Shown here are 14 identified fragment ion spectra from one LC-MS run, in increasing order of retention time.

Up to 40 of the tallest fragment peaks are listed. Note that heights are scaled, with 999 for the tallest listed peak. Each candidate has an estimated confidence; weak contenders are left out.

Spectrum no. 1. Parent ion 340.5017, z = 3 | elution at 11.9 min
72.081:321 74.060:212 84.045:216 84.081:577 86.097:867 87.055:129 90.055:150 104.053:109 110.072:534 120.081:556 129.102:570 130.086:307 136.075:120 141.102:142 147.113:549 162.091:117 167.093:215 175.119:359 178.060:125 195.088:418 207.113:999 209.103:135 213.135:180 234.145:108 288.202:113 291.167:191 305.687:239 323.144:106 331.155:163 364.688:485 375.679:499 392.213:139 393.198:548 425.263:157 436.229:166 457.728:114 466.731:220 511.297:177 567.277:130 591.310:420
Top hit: SFGHGAATGSK
ID confidence: firm
Theoretical neutral mass: 1018.4832 Da; Matched intensity: 61%; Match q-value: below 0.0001; Source protein: Receptor for retinol uptake STRA6 (STRA6, Q0V8E7); Residues: 231-241
Fragment ions:
72.081 321 unassigned
74.060 212 y1^2
84.045 216 unassigned
84.081 577 imm. K-NH3
86.097 867 unassigned
87.055 129 unassigned
90.055 150 unassigned
104.053 109 unassigned
110.072 534 imm. H
120.081 556 imm. F
129.102 570 y1-H2O
130.086 307 y1-NH3
136.075 120 unassigned
141.102 142 unassigned
147.113 549 y1
162.091 117 unassigned
167.093 215 internal GH-CO
175.119 359 unassigned
178.060 125 unassigned
195.088 418 internal GH
207.113 999 a2
209.103 135 unassigned
213.135 180 unassigned
234.145 108 y2
288.202 113 unassigned
291.167 191 y3
305.687 239 unassigned
323.144 106 internal GHGA
331.155 163 unassigned
364.688 485 y8^2
375.679 499 unassigned
392.213 139 y4
393.198 548 y9^2
425.263 157 unassigned
436.229 166 unassigned
457.728 114 y10-H2O^2
466.731 220 y10^2
511.297 177 unassigned
567.277 130 unassigned
591.310 420 y7

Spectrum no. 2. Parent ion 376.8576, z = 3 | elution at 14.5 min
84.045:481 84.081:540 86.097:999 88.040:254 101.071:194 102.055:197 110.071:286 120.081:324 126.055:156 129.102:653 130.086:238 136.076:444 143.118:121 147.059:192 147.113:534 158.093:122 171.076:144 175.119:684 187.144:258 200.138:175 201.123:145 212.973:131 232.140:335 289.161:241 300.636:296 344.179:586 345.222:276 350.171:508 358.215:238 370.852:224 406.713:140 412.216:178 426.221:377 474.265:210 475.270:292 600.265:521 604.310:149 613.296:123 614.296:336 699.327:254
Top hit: QSTIVC(+71.04)HNR
ID confidence: firm
Theoretical neutral mass: 1127.5506 Da; Matched intensity: 44%; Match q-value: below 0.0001; Source protein: DNA damage-binding protein 1 (DDB1, A1A4K3); Residues: 255-263
Fragment ions:
84.045 481 imm. Q-NH3
84.081 540 unassigned
86.097 999 imm. L/I
88.040 254 unassigned
101.071 194 a1
102.055 197 unassigned
110.071 286 imm. H
120.081 324 unassigned
126.055 156 unassigned
129.102 653 unassigned
130.086 238 unassigned
136.076 444 unassigned
143.118 121 unassigned
147.059 192 unassigned
147.113 534 unassigned
158.093 122 y1-NH3
171.076 144 unassigned
175.119 684 y1
187.144 258 unassigned
200.138 175 unassigned
201.123 145 unassigned
212.973 131 unassigned
232.140 335 unassigned
289.161 241 y2
300.636 296 y4^2
344.179 586 unassigned
345.222 276 unassigned
350.171 508 y5^2
358.215 238 unassigned
370.852 224 precursor-H2O^3
406.713 140 y6^2
412.216 178 b4-H2O
426.221 377 y3
474.265 210 unassigned
475.270 292 unassigned
600.265 521 y4
604.310 149 unassigned
613.296 123 unassigned
614.296 336 unassigned
699.327 254 y5

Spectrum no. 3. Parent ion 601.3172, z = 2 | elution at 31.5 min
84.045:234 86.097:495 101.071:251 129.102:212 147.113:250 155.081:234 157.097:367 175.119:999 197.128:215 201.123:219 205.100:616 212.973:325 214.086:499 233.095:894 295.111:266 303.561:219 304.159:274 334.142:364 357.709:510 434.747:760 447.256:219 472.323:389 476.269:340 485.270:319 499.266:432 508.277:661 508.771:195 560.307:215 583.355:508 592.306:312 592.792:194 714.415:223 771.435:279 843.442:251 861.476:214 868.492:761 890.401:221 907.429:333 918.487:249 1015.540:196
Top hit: TMTPGPAVQATK
ID confidence: firm
Theoretical neutral mass: 1200.6173 Da; Matched intensity: 46%; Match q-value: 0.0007; Source protein: Unconventional myosin-VI (MYO6, A0AAA9S676); Residues: 1053-1064
Fragment ions:
84.045 234 imm. Q-NH3
86.097 495 unassigned
101.071 251 imm. Q
129.102 212 y1-H2O
147.113 250 y1
155.081 234 internal PG
157.097 367 unassigned
175.119 999 unassigned
197.128 215 unassigned
201.123 219 unassigned
205.100 616 a2
212.973 325 unassigned
214.086 499 unassigned
233.095 894 b2
295.111 266 unassigned
303.561 219 unassigned
304.159 274 unassigned
334.142 364 b3
357.709 510 y7^2
434.747 760 y9^2
447.256 219 y4
472.323 389 unassigned
476.269 340 y10-H2O^2
485.270 319 y10^2
499.266 432 unassigned
508.277 661 unassigned
508.771 195 unassigned
560.307 215 unassigned
583.355 508 unassigned
592.306 312 precursor-H2O^2
592.792 194 unassigned
714.415 223 y7
771.435 279 y8
843.442 251 unassigned
861.476 214 unassigned
868.492 761 y9
890.401 221 unassigned
907.429 333 unassigned
918.487 249 unassigned
1015.540 196 unassigned

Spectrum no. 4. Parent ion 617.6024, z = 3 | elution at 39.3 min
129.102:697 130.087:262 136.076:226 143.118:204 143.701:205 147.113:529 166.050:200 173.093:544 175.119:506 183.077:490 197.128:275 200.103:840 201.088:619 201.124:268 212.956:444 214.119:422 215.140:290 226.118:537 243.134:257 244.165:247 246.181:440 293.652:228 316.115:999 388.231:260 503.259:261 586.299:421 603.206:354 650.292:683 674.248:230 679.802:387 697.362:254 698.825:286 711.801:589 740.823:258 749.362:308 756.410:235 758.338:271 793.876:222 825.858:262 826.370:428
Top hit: AEDLPQM(+15.99)DDAVM(+15.99)DNVR
ID confidence: firm
Theoretical neutral mass: 1849.7822 Da; Matched intensity: 45%; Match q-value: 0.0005; Source protein: Dysferlin (DYSF, A6QQP7); Residues: 390-405
Fragment ions:
129.102 697 unassigned
130.087 262 unassigned
136.076 226 unassigned
143.118 204 unassigned
143.701 205 unassigned
147.113 529 unassigned
166.050 200 unassigned
173.093 544 a2
175.119 506 y1
183.077 490 b2-H2O
197.128 275 unassigned
200.103 840 unassigned
201.088 619 b2
201.124 268 unassigned
212.956 444 unassigned
214.119 422 unassigned
215.140 290 unassigned
226.118 537 unassigned
243.134 257 unassigned
244.165 247 unassigned
246.181 440 unassigned
293.652 228 unassigned
316.115 999 b3
388.231 260 y3
503.259 261 y4
586.299 421 y5-CH4SO
603.206 354 internal PQM(+15.99)DD
650.292 683 y5
674.248 230 internal PQM(+15.99)DDA
679.802 387 y12-CH4SO^2
697.362 254 unassigned
698.825 286 unassigned
711.801 589 y12^2
740.823 258 unassigned
749.362 308 y6
756.410 235 unassigned
758.338 271 unassigned
793.876 222 unassigned
825.858 262 y14^2
826.370 428 unassigned

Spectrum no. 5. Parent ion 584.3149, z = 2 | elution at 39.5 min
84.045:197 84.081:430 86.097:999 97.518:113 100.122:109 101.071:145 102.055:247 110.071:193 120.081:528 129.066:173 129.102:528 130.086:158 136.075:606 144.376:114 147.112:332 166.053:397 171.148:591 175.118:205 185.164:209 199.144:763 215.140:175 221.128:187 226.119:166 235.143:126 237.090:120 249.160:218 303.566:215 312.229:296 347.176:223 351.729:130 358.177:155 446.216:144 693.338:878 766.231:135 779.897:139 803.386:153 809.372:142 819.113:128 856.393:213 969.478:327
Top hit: VVLYPTSSSSK
ID confidence: good
Theoretical neutral mass: 1166.6183 Da; Matched intensity: 56%; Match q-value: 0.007; Source protein: Calcium dependent secretion activator 2 (CADPS2, A0A3Q1N8H5); Residues: 497-507
Fragment ions:
84.045 197 unassigned
84.081 430 imm. K-NH3
86.097 999 imm. L/I
97.518 113 unassigned
100.122 109 unassigned
101.071 145 unassigned
102.055 247 unassigned
110.071 193 unassigned
120.081 528 unassigned
129.066 173 unassigned
129.102 528 y1-H2O
130.086 158 y1-NH3
136.075 606 imm. Y
144.376 114 unassigned
147.112 332 y1
166.053 397 unassigned
171.148 591 a2
175.118 205 unassigned
185.164 209 unassigned
199.144 763 b2
215.140 175 unassigned
221.128 187 unassigned
226.119 166 unassigned
235.143 126 unassigned
237.090 120 unassigned
249.160 218 unassigned
303.566 215 unassigned
312.229 296 b3
347.176 223 y7^2
351.729 130 unassigned
358.177 155 unassigned
446.216 144 unassigned
693.338 878 y7
766.231 135 unassigned
779.897 139 unassigned
803.386 153 unassigned
809.372 142 unassigned
819.113 128 unassigned
856.393 213 y8
969.478 327 y9

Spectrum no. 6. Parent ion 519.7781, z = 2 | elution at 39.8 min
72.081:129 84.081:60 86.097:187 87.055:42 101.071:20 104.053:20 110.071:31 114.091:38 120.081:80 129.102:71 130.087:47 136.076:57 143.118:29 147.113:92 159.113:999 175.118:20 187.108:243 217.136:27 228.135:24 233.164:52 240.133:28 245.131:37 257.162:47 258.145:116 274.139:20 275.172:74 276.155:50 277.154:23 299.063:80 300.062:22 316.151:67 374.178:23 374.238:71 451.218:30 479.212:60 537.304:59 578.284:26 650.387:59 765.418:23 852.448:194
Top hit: SVSDLYVQK
ID confidence: firm
Theoretical neutral mass: 1037.5393 Da; Matched intensity: 81%; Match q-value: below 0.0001; Source protein: Serpin family D member 1 (SERPIND1, F6R4P6); Residues: 287-295
Fragment ions:
72.081 129 imm. V
84.081 60 imm. K-NH3
86.097 187 imm. L/I
87.055 42 unassigned
101.071 20 imm. Q
104.053 20 unassigned
110.071 31 unassigned
114.091 38 unassigned
120.081 80 unassigned
129.102 71 y1-H2O
130.087 47 y1-NH3
136.076 57 imm. Y
143.118 29 unassigned
147.113 92 y1
159.113 999 a2
175.118 20 unassigned
187.108 243 b2
217.136 27 unassigned
228.135 24 internal VQ
233.164 52 unassigned
240.133 28 unassigned
245.131 37 unassigned
257.162 47 y2-H2O
258.145 116 y2-NH3
274.139 20 b3
275.172 74 y2
276.155 50 unassigned
277.154 23 internal LY
299.063 80 unassigned
300.062 22 unassigned
316.151 67 internal SDL
374.178 23 unassigned
374.238 71 y3
451.218 30 unassigned
479.212 60 internal SDLY
537.304 59 y4
578.284 26 unassigned
650.387 59 y5
765.418 23 y6
852.448 194 y7

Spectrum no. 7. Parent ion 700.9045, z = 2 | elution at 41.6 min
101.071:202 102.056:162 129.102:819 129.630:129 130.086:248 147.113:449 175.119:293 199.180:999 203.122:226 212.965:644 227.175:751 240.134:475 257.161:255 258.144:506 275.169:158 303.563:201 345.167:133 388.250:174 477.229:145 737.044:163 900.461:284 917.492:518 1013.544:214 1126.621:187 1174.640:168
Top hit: LIEKGETELIQK
ID confidence: firm
Theoretical neutral mass: 1399.7922 Da; Matched intensity: 72%; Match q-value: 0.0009; Source protein: Leucine-rich PPR motif-containing protein, mitochondrial (LRPPRC, A0AAA9SR44); Residues: 876-887
Fragment ions:
101.071 202 imm. Q
102.056 162 imm. E
129.102 819 y1-H2O
129.630 129 unassigned
130.086 248 y1-NH3
147.113 449 y1
175.119 293 unassigned
199.180 999 a2
203.122 226 unassigned
212.965 644 unassigned
227.175 751 b2
240.134 475 unassigned
257.161 255 y2-H2O
258.144 506 y2-NH3
275.169 158 y2
303.563 201 unassigned
345.167 133 unassigned
388.250 174 y3
477.229 145 unassigned
737.044 163 unassigned
900.461 284 b8
917.492 518 y8
1013.544 214 b9
1126.621 187 b10
1174.640 168 y10

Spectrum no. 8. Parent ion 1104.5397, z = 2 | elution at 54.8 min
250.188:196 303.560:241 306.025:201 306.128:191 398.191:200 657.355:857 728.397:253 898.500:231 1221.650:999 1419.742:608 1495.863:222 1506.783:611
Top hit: SQGGGDSISPTPPEGLAPGVEAGK
ID confidence: good
Theoretical neutral mass: 2207.0706 Da; Matched intensity: 74%; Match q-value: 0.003; Source protein: Active breakpoint cluster region-related protein (ABR, A6QNS3); Residues: 64-87
Fragment ions:
250.188 196 unassigned
303.560 241 unassigned
306.025 201 unassigned
306.128 191 unassigned
398.191 200 unassigned
657.355 857 y7
728.397 253 y8
898.500 231 y10
1221.650 999 y13
1419.742 608 y15
1495.863 222 unassigned
1506.783 611 y16

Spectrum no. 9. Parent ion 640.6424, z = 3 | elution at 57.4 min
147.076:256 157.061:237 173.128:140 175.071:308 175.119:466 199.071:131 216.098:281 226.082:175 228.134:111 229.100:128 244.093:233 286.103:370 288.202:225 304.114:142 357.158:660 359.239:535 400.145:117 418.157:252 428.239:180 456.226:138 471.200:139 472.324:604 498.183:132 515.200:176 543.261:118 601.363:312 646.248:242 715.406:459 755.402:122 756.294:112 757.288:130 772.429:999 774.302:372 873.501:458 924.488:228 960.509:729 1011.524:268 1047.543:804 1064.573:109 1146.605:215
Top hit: SSENPMQVSSTGNELAIR
ID confidence: firm
Theoretical neutral mass: 1918.9055 Da; Matched intensity: 87%; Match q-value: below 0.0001; Source protein: Cubilin (CUBN, F1MKV7); Residues: 1467-1484
Fragment ions:
147.076 256 a2
157.061 237 b2-H2O
173.128 140 unassigned
175.071 308 b2
175.119 466 y1
199.071 131 unassigned
216.098 281 internal EN-CO
226.082 175 internal EN-H2O
228.134 111 internal QV
229.100 128 internal PM
244.093 233 internal EN
286.103 370 b3-H2O
288.202 225 y2
304.114 142 b3
357.158 660 internal PMQ
359.239 535 y3
400.145 117 b4-H2O
418.157 252 b4
428.239 180 y8-H2O^2
456.226 138 internal PMQV
471.200 139 internal NPMQ
472.324 604 y4
498.183 132 b5-NH3
515.200 176 unassigned
543.261 118 internal PMQVS
601.363 312 y5
646.248 242 b6
715.406 459 y6
755.402 122 y7-NH3
756.294 112 b7-H2O
757.288 130 b7-NH3
772.429 999 y7
774.302 372 b7
873.501 458 unassigned
924.488 228 unassigned
960.509 729 y9
1011.524 268 unassigned
1047.543 804 y10
1064.573 109 unassigned
1146.605 215 y11

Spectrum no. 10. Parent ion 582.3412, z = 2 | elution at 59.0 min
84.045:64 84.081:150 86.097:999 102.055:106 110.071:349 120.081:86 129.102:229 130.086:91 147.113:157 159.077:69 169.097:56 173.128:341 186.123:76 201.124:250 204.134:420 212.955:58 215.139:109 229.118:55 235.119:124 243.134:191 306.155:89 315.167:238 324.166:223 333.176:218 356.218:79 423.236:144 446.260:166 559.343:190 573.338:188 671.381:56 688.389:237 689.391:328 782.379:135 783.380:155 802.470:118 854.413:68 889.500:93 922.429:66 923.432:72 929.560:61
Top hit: HPALSIGVLEK
ID confidence: good
Theoretical neutral mass: 1162.6710 Da; Matched intensity: 38%; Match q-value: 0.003; Source protein: L-2-hydroxyglutarate dehydrogenase, mitochondrial (L2HGDH, A7MBI3); Residues: 71-81
Fragment ions:
84.045 64 imm. E-H2O
84.081 150 imm. K-NH3
86.097 999 imm. L/I
102.055 106 imm. E
110.071 349 imm. H
120.081 86 unassigned
129.102 229 y1-H2O
130.086 91 y1-NH3
147.113 157 y1
159.077 69 unassigned
169.097 56 unassigned
173.128 341 unassigned
186.123 76 unassigned
201.124 250 unassigned
204.134 420 unassigned
212.955 58 unassigned
215.139 109 unassigned
229.118 55 unassigned
235.119 124 b2
243.134 191 unassigned
306.155 89 b3
315.167 238 unassigned
324.166 223 unassigned
333.176 218 unassigned
356.218 79 unassigned
423.236 144 unassigned
446.260 166 unassigned
559.343 190 unassigned
573.338 188 precursor-H2O^2
671.381 56 unassigned
688.389 237 unassigned
689.391 328 unassigned
782.379 135 unassigned
783.380 155 unassigned
802.470 118 unassigned
854.413 68 unassigned
889.500 93 unassigned
922.429 66 unassigned
923.432 72 unassigned
929.560 61 y9
Further peaks fit a co-eluting peptide: VSHVSTGGGASLELLEGK (3+), giving 204.13 y2, 324.17 b3, 333.18 y3, 423.24 b4, 446.26 y4, 559.34 y5, 688.39 y6, 782.38 b9

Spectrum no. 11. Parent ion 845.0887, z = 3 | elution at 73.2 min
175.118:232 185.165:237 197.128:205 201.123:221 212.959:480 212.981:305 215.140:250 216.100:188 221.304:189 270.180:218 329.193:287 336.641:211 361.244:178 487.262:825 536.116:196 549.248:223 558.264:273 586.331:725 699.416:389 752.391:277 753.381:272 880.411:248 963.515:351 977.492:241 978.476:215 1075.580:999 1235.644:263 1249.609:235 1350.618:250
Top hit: VLGC(+71.04)NPGPM(+15.99)TLQGTNTYLVGTGPR
ID confidence: good
Theoretical neutral mass: 2532.2465 Da; Matched intensity: 48%; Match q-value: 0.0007; Source protein: Endoribonuclease LACTB2 (LACTB2, Q1LZ83); Residues: 18-41
Fragment ions:
175.118 232 y1
185.165 237 a2
197.128 205 internal TL-H2O
201.123 221 unassigned
212.959 480 unassigned
212.981 305 unassigned
215.140 250 internal TL
216.100 188 internal TN
221.304 189 unassigned
270.180 218 b3
329.193 287 y3
336.641 211 unassigned
361.244 178 unassigned
487.262 825 y5
536.116 196 unassigned
549.248 223 unassigned
558.264 273 b5
586.331 725 y6
699.416 389 y7
752.391 277 unassigned
753.381 272 unassigned
880.411 248 unassigned
963.515 351 y9
977.492 241 unassigned
978.476 215 unassigned
1075.580 999 unassigned
1235.644 263 y12
1249.609 235 unassigned
1350.618 250 unassigned

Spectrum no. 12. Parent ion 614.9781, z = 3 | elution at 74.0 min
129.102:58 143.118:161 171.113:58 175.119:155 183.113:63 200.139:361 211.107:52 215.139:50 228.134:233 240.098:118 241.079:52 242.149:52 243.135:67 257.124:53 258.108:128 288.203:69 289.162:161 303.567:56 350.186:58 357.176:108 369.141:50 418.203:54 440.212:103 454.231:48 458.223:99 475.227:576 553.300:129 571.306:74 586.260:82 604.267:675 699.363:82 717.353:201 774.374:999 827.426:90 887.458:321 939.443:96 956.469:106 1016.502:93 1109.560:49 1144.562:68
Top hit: NLETLQQELGIEGENR
ID confidence: firm
Theoretical neutral mass: 1841.9119 Da; Matched intensity: 92%; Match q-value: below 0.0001; Source protein: Mitochondrial inner membrane m-AAA protease component AFG3L2 (AFG3L2, Q2KJI7); Residues: 226-241
Fragment ions:
129.102 58 unassigned
143.118 161 internal LG-CO
171.113 58 internal LG
175.119 155 y1
183.113 63 unassigned
200.139 361 a2
211.107 52 b2-NH3
215.139 50 internal TL
228.134 233 b2
240.098 118 internal QE-H2O
241.079 52 unassigned
242.149 52 internal LQ
243.135 67 internal LE
257.124 53 internal QQ
258.108 128 internal QE
288.203 69 unassigned
289.162 161 y2
303.567 56 unassigned
350.186 58 unassigned
357.176 108 b3
369.141 50 unassigned
418.203 54 y3
440.212 103 b4-H2O
454.231 48 unassigned
458.223 99 b4
475.227 576 y4
553.300 129 b5-H2O
571.306 74 b5
586.260 82 y5-H2O
604.267 675 y5
699.363 82 b6
717.353 201 y6
774.374 999 y7
827.426 90 b7
887.458 321 y8
939.443 96 b8-NH3
956.469 106 b8
1016.502 93 y9
1109.560 49 unassigned
1144.562 68 y10

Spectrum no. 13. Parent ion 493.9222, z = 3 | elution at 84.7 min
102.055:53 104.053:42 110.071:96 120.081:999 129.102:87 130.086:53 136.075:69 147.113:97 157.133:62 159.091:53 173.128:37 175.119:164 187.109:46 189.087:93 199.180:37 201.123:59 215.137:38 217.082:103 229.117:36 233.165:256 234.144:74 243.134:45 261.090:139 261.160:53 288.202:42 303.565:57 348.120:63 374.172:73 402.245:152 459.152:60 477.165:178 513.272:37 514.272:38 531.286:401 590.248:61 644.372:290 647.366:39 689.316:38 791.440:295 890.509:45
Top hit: SEMEIVFLENLR
ID confidence: firm
Theoretical neutral mass: 1478.7439 Da; Matched intensity: 80%; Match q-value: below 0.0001; Source protein: Putative hydroxypyruvate isomerase (HYI, E1BAZ4); Residues: 123-134
Fragment ions:
102.055 53 imm. E
104.053 42 imm. M
110.071 96 unassigned
120.081 999 imm. F
129.102 87 unassigned
130.086 53 unassigned
136.075 69 unassigned
147.113 97 unassigned
157.133 62 unassigned
159.091 53 unassigned
173.128 37 unassigned
175.119 164 y1
187.109 46 unassigned
189.087 93 a2
199.180 37 unassigned
201.123 59 unassigned
215.137 38 internal EI-CO
217.082 103 b2
229.117 36 unassigned
233.165 256 internal FL-CO
234.144 74 unassigned
243.134 45 internal EI
261.090 139 internal EM
261.160 53 internal FL
288.202 42 y2
303.565 57 unassigned
348.120 63 b3
374.172 73 internal MEI
402.245 152 y3
459.152 60 b4-H2O
477.165 178 b4
513.272 37 y4-H2O
514.272 38 unassigned
531.286 401 y4
590.248 61 b5
644.372 290 y5
647.366 39 unassigned
689.316 38 b6
791.440 295 y6
890.509 45 y7

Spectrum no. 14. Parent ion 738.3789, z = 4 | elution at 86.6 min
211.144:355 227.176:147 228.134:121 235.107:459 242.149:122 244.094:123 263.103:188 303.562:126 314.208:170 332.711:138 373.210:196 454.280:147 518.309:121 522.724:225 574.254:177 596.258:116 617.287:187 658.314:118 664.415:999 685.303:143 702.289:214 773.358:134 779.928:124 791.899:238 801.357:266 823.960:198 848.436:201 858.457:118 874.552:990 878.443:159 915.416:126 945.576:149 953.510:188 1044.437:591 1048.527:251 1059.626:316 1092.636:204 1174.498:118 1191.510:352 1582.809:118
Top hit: DFSSHQVNEFLAQM(+15.99)LQNAPLPLGHIK
ID confidence: good
Theoretical neutral mass: 2949.4807 Da; Matched intensity: 67%; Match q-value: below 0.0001; Source protein: Leukotriene A-4 hydrolase (LTA4H, Q3SZH7); Residues: 494-519
Fragment ions:
211.144 355 internal PL
227.176 147 unassigned
228.134 121 internal QV
235.107 459 a2
242.149 122 internal LQ
244.094 123 internal NE
263.103 188 b2
303.562 126 unassigned
314.208 170 unassigned
332.711 138 y6^2
373.210 196 unassigned
454.280 147 y4
518.309 121 internal PLGHI
522.724 225 b9^2
574.254 177 unassigned
596.258 116 b10^2
617.287 187 unassigned
658.314 118 unassigned
664.415 999 y6
685.303 143 unassigned
702.289 214 b6
773.358 134 a7
779.928 124 y14-NH3^2
791.899 238 unassigned
801.357 266 b7
823.960 198 y15^2
848.436 201 unassigned
858.457 118 unassigned
874.552 990 y8
878.443 159 unassigned
915.416 126 unassigned
945.576 149 unassigned
953.510 188 unassigned
1044.437 591 b9
1048.527 251 unassigned
1059.626 316 y10
1092.636 204 unassigned
1174.498 118 unassigned
1191.510 352 b10
1582.809 118 unassigned

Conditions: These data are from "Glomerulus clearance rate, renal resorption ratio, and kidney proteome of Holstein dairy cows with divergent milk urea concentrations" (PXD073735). The sample was obtained from Bos taurus. Recorded for this sample: strain: German Holstein; material: kidney cortex and medulla; medium: total mixed ration, 15% crude protein. Cleavage enzyme: trypsin. The spectra were recorded on Q Exactive HF.